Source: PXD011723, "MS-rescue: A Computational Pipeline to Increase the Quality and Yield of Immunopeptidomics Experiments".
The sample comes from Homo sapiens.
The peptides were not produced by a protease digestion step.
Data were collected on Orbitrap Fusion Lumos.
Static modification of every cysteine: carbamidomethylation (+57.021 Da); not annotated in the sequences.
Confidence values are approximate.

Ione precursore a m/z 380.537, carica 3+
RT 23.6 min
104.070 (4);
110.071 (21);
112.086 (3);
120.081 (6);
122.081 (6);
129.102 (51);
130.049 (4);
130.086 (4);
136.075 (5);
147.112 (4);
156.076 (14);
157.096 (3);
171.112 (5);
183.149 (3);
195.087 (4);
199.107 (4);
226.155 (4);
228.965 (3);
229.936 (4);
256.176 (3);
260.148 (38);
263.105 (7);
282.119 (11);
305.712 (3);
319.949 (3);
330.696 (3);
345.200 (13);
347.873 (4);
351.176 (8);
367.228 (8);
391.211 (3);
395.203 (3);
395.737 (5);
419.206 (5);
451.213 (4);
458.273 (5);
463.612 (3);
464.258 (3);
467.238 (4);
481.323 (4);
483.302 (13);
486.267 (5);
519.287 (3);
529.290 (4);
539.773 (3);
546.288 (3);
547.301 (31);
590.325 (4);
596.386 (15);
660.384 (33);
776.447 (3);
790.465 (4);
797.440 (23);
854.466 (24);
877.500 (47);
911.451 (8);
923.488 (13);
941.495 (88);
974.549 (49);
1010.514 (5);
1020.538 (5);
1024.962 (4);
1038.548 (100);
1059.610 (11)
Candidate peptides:
* TPSGHIKRPM(+15.99): 0.99
Modifications: oxidation on M10 | Calculated mass: 1138.5917 Da | Neutral mass: 1138.589 Da
Peak identities:
104.070 (4) = ?;
110.071 (21) = Imm-H;
112.086 (3) = Imm-R-17;
120.081 (6) = ?;
122.081 (6) = ?;
129.102 (51) = ?;
130.049 (4) = ?;
130.086 (4) = ?;
136.075 (5) = ?;
147.112 (4) = ?;
156.076 (14) = ?;
157.096 (3) = ?;
171.112 (5) = a2;
183.149 (3) = ?;
195.087 (4) = internal GH;
199.107 (4) = b2;
226.155 (4) = ?;
228.965 (3) = ?;
229.936 (4) = ?;
256.176 (3) = ?;
260.148 (38) = ?;
263.105 (7) = y2;
282.119 (11) = internal SGH;
305.712 (3) = ?;
319.949 (3) = ?;
330.696 (3) = y5(2+);
345.200 (13) = ?;
347.873 (4) = ?;
351.176 (8) = ?;
367.228 (8) = ?;
391.211 (3) = ?;
395.203 (3) = internal SGHI;
395.737 (5) = ?;
419.206 (5) = y3;
451.213 (4) = ?;
458.273 (5) = ?;
463.612 (3) = ?;
464.258 (3) = ?;
467.238 (4) = ?;
481.323 (4) = ?;
483.302 (13) = y4-64;
486.267 (5) = ?;
519.287 (3) = ?;
529.290 (4) = y4-18;
539.773 (3) = ?;
546.288 (3) = ?;
547.301 (31) = y4;
590.325 (4) = ?;
596.386 (15) = y5-64;
660.384 (33) = y5;
776.447 (3) = ?;
790.465 (4) = y7-64;
797.440 (23) = y6;
854.466 (24) = y7;
877.500 (47) = b8;
911.451 (8) = ?;
923.488 (13) = y8-18;
941.495 (88) = y8;
974.549 (49) = b9;
1010.514 (5) = ?;
1020.538 (5) = y9-18;
1024.962 (4) = ?;
1038.548 (100) = y9;
1059.610 (11) = ?